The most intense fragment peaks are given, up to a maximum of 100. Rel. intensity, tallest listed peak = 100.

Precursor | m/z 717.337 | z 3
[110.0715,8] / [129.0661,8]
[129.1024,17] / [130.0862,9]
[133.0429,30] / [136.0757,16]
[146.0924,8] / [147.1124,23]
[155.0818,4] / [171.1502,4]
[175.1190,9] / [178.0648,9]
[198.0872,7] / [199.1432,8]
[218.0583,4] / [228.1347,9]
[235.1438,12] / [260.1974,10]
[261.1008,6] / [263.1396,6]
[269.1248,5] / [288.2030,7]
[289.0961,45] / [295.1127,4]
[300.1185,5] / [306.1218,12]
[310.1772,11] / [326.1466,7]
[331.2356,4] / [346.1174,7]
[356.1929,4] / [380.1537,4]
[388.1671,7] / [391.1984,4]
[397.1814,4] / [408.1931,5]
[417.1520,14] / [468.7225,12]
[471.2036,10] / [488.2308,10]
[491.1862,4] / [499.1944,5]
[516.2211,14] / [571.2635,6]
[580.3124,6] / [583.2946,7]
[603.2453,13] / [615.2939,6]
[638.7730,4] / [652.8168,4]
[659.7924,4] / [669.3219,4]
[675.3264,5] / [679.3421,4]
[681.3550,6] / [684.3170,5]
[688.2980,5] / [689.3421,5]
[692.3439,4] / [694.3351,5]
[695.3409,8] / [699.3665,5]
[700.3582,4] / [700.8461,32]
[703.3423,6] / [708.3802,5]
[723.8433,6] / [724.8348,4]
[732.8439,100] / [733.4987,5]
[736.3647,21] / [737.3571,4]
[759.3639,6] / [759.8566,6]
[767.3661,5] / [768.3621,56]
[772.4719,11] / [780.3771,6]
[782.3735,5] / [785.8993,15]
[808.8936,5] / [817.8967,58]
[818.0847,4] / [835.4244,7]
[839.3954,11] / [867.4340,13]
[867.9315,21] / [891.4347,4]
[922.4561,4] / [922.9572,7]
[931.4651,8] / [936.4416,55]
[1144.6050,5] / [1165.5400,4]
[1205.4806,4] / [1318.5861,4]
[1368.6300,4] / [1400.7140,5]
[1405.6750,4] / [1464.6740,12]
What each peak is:
- 147.1124: y(1) +K
- 260.1974: y(2) +I
- 331.2356: y(3) +A
- 772.4719: y(7)
- 583.2946: y(10) 2+ +MM[Oxidation]D
- 684.3170: y(12) 2+ +SD
- 1464.6740: y(13) +P
- 732.8439: y(13) 2+
- 768.3621: y(14) 2+ +A
- 817.8967: y(15) 2+ +V
- 867.4340: y(16) 2+ +V
- 931.4651: y(17) 2+ +Q
- 129.0661: b(2) +AG
- 289.0961: b(3) +C[Carbamidomethyl]
- 417.1520: b(4) +Q
- 516.2211: b(5) +V
- 615.2939: b(6) +V
- 129.1024: y(1)-H2O
- 130.0862: y(1)-NH3
- 675.3264: y(12)-H2O 2+
- 700.8461: y(13)-CH4SO 2+
- 723.8433: y(13)-H2O 2+
- 736.3647: y(14)-CH4SO 2+
- 759.3639: y(14)-H2O 2+
- 759.8566: y(14)-NH3 2+
- 785.8993: y(15)-CH4SO 2+
- 808.8936: y(15)-H2O 2+
- 922.4561: y(17)-H2O 2+
- 922.9572: y(17)-NH3 2+
- 499.1944: b(5)-NH3
- 261.1008: a(3)
- 488.2308: a(5)
- 171.1502: internal-VV-CO
- 199.1432: internal-VV
- 218.0583: internal-GC[Carbamidomethyl]
- 228.1347: internal-QV
- 300.1185: internal-PSD
- 346.1174: internal-GC[Carbamidomethyl]Q
- 388.1671: internal-C[Carbamidomethyl]QV
- 133.0429: imm C(cam)
- 867.9315: y(16) 2+ 13C
Top hit: AGC[Carbamidomethyl]QVVAPSDMM[Oxidation]DGRVEAIK - 55%; or AGC[Carbamidomethyl]QVVAPSDM[Oxidation]MDGRVEAIK - 40%
Neutral mass: 2148.989 Da

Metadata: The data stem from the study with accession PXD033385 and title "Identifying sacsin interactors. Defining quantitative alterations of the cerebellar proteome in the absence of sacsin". The study's record names Homo sapiens and Mus musculus. The sample: strain: C57BL/6; material: cerebellum; genotype: Sacs knockout; extract: whole tissue lysate (8 M urea); method: Orbitrap Exploris 480. Peptides were generated by digestion with trypsin. Frag. method: HCD.